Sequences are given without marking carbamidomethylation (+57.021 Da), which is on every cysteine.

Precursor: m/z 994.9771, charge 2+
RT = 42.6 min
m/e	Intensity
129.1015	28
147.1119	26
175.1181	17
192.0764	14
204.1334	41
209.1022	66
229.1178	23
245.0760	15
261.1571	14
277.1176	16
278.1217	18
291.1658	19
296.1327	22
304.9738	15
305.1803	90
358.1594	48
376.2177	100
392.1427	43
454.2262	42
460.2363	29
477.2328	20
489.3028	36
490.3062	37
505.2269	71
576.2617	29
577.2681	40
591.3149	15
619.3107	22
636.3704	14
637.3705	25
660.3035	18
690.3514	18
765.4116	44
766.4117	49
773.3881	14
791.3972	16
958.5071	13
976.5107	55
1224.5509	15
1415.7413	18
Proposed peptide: AHSVN[Deamidated]GITEEANPTIYSGK
Match probability: 65%
Other contenders: AHSVNGITEEAN[Deamidated]PTIYSGK, probability 15%
Measured neutral mass: 1987.940 Da
Peak labels (best match): b2+ (209.1022); y7+ (765.4116); y4+ (454.2262); y2+ (204.1334); y1-H2O+ (129.1015); y1+ (147.1119); b3+ (296.1327); y3+ (291.1658); b3-H2O+ (278.1217); b12+ (1224.5509)

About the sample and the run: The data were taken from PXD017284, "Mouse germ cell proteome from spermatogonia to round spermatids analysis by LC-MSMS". Organism of origin: Mus musculus. Sample details: material: male germ cells; fraction: fraction 1. The proteins had been digested by trypsin. The instrument was Q Exactive HF, and the fragmentation method was HCD.